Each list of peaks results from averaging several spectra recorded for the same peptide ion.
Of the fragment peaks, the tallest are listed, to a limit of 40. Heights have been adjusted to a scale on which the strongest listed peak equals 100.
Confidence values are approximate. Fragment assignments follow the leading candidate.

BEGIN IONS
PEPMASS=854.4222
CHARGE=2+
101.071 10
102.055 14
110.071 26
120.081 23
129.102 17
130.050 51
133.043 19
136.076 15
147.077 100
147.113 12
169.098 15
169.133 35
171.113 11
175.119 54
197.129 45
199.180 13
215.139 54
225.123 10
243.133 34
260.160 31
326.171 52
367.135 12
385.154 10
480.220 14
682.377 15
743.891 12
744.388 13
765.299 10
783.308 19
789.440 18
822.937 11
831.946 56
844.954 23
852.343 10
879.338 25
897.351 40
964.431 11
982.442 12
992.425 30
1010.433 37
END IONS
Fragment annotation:
147.077 → y(1)
260.160 → y(2)
243.133 → b(2)
783.308 → b(6)
897.351 → b(7)
1010.433 → b(8)
130.050 → y(1)-17
225.123 → b(2)-18
385.154 → b(3)-18
765.299 → b(6)-18
879.338 → b(7)-18
992.425 → b(8)-18
102.055 → a(1)
215.139 → a(2)
982.442 → a(8)
169.133 → int PV-28
197.129 → int PV
326.171 → int PVE
367.135 → int N(+0.98)HN
480.220 → int N(+0.98)HNI
101.071 → Imm-Q
110.071 → Imm-H
133.043 → Imm-C(cam)
Possible sequences:
- ELC(+57.02)QN(+0.98)HNIPVELIQ: 85%
Calculated monoisotopic mass: 1706.8298 Da
Share of listed intensity explained: 68%
Cleavages seen: 6 of 13

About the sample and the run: Origin (species): Escherichia coli. Fragment ions were generated by HCD.